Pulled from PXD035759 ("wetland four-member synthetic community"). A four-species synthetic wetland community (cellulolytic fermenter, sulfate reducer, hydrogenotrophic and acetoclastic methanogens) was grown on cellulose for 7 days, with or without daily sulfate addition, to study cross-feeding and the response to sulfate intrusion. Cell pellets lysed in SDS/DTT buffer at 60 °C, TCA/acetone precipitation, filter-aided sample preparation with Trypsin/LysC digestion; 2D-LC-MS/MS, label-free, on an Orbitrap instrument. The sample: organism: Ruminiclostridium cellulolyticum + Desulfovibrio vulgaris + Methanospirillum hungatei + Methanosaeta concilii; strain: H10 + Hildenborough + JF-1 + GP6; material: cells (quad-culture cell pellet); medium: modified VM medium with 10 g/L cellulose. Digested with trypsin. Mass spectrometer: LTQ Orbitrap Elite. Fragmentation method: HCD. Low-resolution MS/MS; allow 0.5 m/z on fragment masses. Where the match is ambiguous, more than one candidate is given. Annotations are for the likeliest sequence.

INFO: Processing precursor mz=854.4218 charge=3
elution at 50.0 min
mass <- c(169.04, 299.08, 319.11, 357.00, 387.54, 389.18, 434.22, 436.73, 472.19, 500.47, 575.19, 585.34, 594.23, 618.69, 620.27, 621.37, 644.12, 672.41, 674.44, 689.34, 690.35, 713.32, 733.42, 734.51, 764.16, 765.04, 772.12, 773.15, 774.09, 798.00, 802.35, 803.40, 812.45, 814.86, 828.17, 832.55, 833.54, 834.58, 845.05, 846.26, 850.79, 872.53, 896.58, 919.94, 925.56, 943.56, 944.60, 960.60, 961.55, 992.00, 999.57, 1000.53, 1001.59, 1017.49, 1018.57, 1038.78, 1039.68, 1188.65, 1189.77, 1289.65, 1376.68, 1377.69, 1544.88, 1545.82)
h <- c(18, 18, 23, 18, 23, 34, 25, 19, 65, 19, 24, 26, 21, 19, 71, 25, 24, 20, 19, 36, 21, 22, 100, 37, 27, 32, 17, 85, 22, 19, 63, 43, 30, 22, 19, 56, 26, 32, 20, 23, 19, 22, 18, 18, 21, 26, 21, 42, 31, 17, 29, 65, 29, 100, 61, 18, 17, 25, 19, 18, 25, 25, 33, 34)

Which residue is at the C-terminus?
Lysine (K).

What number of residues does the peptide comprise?
Number of residues: 23.

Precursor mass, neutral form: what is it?
2560.244 Da, which is the difference m/z − 1.00728 multiplied by 3.

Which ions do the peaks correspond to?
319.11,y3+ +GDK
434.22,y4+ +D
620.27,y6+ +SV
733.42,y7+ +L
832.55,y8+ +V
960.60,y9+ +Q
1188.65,y11+ +DI
1289.65,y12+ +T
1376.68,y13+ +S
1544.88,y15+ +PA
773.15,y15++
389.18,b3+ +PYQ
575.19,b4+ +W
689.34,b5+ +N
802.35,b6+ +I
1017.49,b8+ +SQ
943.56,y9-NH3+
764.16,y15-H2O++
828.17,y16-H2O++
672.41,b5-NH3+
999.57,b8-H2O+
1000.53,b8-NH3+
621.37,y6+ M+1
734.51,y7+ M+1
833.54,y8+ M+1
961.55,y9+ M+1
1001.59,b8-NH3+ M+1
1018.57,b8+ M+1
1189.77,y11+ M+1
1377.69,y13+ M+1
1545.82,y15+ M+1

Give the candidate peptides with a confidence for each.
PYQWNISQPASTDIQVLSVDGDK (0.99)

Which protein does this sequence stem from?
Glycoside hydrolase family 43 (Ccel_1972, B8I3H7, Ruminiclostridium cellulolyticum), residues 338 to 360.

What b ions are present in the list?
b3, b4, b5, b6 and b8.

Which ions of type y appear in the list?
y3, y4, y6, y7, y8, y9, y11, y12, y13 and y15.

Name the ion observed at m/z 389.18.
The ion b3+ gives the peak at m/z 389.18; it corresponds to the first 3 residues (PYQ), charge 1+.